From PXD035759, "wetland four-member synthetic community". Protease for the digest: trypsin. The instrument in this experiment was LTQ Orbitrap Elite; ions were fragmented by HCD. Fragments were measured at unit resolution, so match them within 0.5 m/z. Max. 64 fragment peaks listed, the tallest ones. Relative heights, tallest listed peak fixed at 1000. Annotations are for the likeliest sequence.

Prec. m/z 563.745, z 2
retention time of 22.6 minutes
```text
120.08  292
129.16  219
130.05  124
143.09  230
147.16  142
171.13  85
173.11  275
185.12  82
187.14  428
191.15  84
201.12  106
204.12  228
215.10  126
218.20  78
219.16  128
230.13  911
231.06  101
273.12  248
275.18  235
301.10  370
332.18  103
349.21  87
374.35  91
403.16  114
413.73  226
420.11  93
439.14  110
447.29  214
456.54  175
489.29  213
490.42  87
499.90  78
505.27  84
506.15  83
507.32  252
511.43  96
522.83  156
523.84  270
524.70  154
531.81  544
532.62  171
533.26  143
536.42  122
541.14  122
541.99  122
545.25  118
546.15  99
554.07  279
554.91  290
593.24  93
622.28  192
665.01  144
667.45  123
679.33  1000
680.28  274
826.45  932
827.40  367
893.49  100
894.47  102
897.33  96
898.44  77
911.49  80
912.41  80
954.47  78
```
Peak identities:
147.16 → y1 +K
218.20 → y2 +A
349.21 → y3 +M
507.32 → y5 +GT
622.28 → y6 +D
679.33 → y7 +G
826.45 → y8 +F
413.73 → y8(2+)
897.33 → y9 +A
954.47 → y10 +G
173.11 → b2 +DG
230.13 → b3 +G
301.10 → b4 +A
505.27 → b6 +FG
129.16 → y1-H2O
201.12 → y2-NH3
332.18 → y3-NH3
489.29 → y5-H2O
273.12 → a4
554.91 → parent-H2O(2+)
120.08 → imm. F
490.42 → y5-H2O isotope
680.28 → y7 isotope
827.40 → y8 isotope
Assignment: DGGAFGDGTMAK
Confidence: 99%
Chemical formula: C46H71N13O18S | Theoretical neutral mass: 1125.4761 Da | Explained intensity: 54% | Bond coverage: 9 of 11 | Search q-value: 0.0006 | Protein match: Cellulosome anchoring protein cohesin region (Ccel_0728, B8I7V0) | Organism: Ruminiclostridium cellulolyticum | Neutral mass: 1125.475 Da | Residues the ladder does not order: D1-G2, G8-T9